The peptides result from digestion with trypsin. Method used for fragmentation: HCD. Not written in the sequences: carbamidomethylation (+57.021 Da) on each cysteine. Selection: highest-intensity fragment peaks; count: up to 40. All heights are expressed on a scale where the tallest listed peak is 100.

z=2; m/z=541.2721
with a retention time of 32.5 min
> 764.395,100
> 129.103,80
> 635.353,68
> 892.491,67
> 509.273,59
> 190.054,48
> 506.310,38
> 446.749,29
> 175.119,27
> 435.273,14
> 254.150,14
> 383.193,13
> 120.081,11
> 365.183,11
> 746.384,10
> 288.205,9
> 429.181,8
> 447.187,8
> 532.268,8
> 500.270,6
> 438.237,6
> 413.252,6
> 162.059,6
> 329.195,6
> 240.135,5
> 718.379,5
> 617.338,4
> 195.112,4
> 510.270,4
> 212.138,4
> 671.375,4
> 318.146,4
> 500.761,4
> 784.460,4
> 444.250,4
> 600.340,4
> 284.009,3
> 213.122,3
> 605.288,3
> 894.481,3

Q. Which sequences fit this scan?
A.
- (+42.01)-M(+15.99)KEEAFLR	confident

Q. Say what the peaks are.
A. 120.081: immonium F; 162.059: a(1); 175.119: y(1); 190.054: b(1); 254.150: b(2)-64; 288.205: y(2); 318.146: b(2); 383.193: b(3)-64; 429.181: b(3)-18; 435.273: y(3); 438.237: y(7)-17^2; 446.749: y(7)^2; 447.187: b(3); 506.310: y(4); 509.273: precursor-64^2; 532.268: precursor-18^2; 617.338: y(5)-18; 635.353: y(5); 746.384: y(6)-18; 764.395: y(6); 892.491: y(7)

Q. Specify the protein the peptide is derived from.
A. Oxysterol-binding protein-related protein 5 (OSBPL5, Q9H0X9), residues 1 to 8.